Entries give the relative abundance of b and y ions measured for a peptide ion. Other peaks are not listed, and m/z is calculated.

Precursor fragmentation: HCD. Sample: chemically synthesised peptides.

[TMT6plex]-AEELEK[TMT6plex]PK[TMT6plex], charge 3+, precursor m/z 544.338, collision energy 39
301.207|170 [b1],
376.276|240 [y1],
415.797|270 [y3^2],
430.250|240 [b2],
473.328|999 [y2],
480.318|80 [y4^2],
536.860|210 [y5^2],
559.292|310 [b3],
579.842|380 [b6^2],
601.381|140 [y6^2],
628.369|40 [b7^2],
665.903|150 [y7^2],
672.377|160 [b4],
801.419|250 [b5],
830.586|50 [y3],
959.629|30 [y4]

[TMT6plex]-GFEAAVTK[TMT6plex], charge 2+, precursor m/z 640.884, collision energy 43
287.192|559 [b1],
376.276|280 [y1],
434.260|350 [b2],
477.323|240 [y2],
563.303|999 [b3],
576.392|100 [y3],
634.340|719 [b4],
647.429|60 [y4],
705.377|450 [b5],
718.466|40 [y5],
804.445|80 [b6],
847.509|20 [y6]

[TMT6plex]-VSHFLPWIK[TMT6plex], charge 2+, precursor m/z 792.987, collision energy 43
329.239|769 [b1],
350.703|70 [b4^2],
376.276|719 [y1],
407.245|50 [b5^2],
416.271|529 [b2],
489.360|480 [y2],
553.330|949 [b3],
675.439|200 [y3],
700.398|759 [b4],
772.492|999 [y4],
813.482|320 [b5],
885.576|150 [y5],
1032.644|40 [y6],
1096.614|30 [b7]

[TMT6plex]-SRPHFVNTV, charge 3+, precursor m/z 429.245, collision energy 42
110.071|350 [Imm-H],
118.086|300 [y1],
219.134|60 [y2],
237.155|30 [b2^2],
317.202|40 [b1],
354.211|999 [b4^2],
427.745|669 [b5^2],
473.303|60 [b2],
477.280|260 [b6^2],
534.301|350 [b7^2],
570.356|40 [b3],
707.415|100 [b4],
854.483|40 [b5]

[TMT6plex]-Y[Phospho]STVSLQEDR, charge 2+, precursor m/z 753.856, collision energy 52
175.119|999 [y1],
290.146|280 [y2],
419.188|40 [y3],
473.200|250 [b1],
547.247|30 [y4],
560.232|150 [b2],
660.331|20 [y5],
661.280|140 [b3],
747.363|20 [y6],
760.348|50 [b4],
846.432|10 [y7],
847.380|30 [b5]

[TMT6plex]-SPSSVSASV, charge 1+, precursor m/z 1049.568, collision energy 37
205.118|50 [y2],
276.155|10 [y3],
317.202|999 [b1],
363.187|10 [y4],
414.255|20 [b2],
501.287|280 [b3],
588.319|779 [b4],
687.387|350 [b5],
733.373|50 [y8],
774.419|360 [b6],
845.457|140 [b7],
932.489|70 [b8]

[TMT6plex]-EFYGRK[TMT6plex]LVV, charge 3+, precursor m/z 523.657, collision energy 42
118.086|132 [y1],
217.155|84 [y2],
359.213|782 [b1],
441.737|265 [b5^2],
450.813|72 [y6^2],
506.281|999 [b2],
532.345|84 [y7^2],
605.879|421 [y8^2],
669.345|313 [b3],
687.497|132 [y4],
726.366|229 [b4],
882.467|169 [b5],
1063.682|36 [y7],
1239.725|48 [b6]